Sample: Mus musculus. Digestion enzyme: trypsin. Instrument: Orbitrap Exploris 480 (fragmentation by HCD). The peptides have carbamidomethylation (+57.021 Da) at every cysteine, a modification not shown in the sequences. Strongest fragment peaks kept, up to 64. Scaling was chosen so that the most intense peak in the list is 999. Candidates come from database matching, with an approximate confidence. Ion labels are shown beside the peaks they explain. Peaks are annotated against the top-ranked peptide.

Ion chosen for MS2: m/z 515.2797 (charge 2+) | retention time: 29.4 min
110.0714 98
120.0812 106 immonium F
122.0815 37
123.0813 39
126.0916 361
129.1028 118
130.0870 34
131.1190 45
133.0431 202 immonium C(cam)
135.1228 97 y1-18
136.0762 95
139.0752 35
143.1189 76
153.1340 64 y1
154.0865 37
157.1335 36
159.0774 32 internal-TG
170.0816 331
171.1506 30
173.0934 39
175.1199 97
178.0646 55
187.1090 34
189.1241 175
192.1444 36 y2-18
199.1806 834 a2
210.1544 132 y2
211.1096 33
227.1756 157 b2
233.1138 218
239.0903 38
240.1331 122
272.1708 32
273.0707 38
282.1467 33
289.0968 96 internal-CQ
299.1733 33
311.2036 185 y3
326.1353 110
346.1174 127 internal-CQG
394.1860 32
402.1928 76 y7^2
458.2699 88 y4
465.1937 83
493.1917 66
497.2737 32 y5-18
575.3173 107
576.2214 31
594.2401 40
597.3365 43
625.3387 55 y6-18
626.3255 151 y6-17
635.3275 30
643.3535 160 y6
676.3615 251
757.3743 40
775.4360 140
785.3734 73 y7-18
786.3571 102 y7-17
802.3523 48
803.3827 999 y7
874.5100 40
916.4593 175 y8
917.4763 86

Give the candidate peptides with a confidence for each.
IICQGFTGK[Label:13C(6)]
Confidence: 0.99